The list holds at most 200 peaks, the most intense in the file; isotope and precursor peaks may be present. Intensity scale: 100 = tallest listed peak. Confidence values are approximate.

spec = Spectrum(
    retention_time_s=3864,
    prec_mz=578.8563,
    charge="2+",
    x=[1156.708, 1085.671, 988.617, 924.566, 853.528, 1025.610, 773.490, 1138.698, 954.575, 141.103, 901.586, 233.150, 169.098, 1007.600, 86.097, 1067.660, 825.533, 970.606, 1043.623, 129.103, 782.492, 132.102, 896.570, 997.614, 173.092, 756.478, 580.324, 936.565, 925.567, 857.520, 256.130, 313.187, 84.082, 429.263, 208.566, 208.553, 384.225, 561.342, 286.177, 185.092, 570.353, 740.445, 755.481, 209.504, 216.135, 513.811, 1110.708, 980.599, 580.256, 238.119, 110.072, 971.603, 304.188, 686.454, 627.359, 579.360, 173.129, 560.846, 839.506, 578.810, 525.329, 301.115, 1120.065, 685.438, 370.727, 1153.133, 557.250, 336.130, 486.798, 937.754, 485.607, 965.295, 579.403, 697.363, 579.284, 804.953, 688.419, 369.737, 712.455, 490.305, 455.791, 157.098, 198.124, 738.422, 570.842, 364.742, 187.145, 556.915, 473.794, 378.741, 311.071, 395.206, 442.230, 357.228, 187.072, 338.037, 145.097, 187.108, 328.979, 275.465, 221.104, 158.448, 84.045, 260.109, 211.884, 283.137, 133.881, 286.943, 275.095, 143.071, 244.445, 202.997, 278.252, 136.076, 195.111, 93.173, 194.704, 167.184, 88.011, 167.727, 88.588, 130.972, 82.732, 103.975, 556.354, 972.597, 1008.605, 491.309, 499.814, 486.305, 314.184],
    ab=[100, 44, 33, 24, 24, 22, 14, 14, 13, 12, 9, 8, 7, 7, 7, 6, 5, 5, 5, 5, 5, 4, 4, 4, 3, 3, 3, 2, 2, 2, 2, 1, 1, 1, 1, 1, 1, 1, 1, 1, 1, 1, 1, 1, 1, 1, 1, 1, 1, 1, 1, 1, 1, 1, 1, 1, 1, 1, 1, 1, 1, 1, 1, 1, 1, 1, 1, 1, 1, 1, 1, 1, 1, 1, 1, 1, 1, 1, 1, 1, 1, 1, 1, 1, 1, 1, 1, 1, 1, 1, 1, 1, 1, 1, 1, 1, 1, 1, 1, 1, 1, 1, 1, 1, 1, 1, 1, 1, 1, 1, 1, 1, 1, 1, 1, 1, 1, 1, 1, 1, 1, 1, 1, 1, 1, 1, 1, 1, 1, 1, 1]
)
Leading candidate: APSKSRLLATL, 99%
Modifications: none
Calculated mass: 1155.6976 Da
Matched intensity: 82%
Backbone bonds with an ion: 10 of 10
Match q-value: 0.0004
Measured neutral mass: 1155.698 Da
Order not fixed by the main ion series: none
Matched peaks:
- 84.082: imm K-NH3
- 86.097: imm L/I
- 132.102: y1
- 141.103: a2
- 145.097: int. AT-CO
- 157.098: int. PS-CO
- 169.098: b2
- 173.092: int. AT
- 185.092: int. PS
- 198.124: int. SK-H2O
- 216.135: int. SK
- 233.150: y2
- 238.119: b3-H2O
- 256.130: b3
- 286.177: y3-H2O
- 304.188: y3
- 313.187: int. PSK
- 314.184: b6²⁺
- 357.228: int. SRL
- 370.727: b7²⁺
- 384.225: b4
- 627.359: b6
- 686.454: y6
- 740.445: b7
- 755.481: y7-H2O
- 773.490: y7
- 825.533: a8
- 853.528: b8
- 896.570: a9
- 901.586: y8
- 924.566: b9
- 925.567: b9 iso1
- 970.606: y9-H2O
- 971.603: y9-H2O iso1
- 988.617: y9
- 997.614: a10
- 1007.600: b10-H2O
- 1008.605: b10-H2O iso1
- 1025.610: b10
- 1067.660: y10-H2O
- 1085.671: y10
- 1156.708: precursor

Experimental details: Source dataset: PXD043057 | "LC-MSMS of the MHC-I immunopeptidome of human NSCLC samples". Organism: Homo sapiens. Sample details: material: lung tumor tissue; clinical group: non-small cell lung carcinoma; extract: MHC class I immunoprecipitation (W6/32), eluted peptides. The peptides were not produced by a protease digestion step. MS/MS acquired on orbitrap.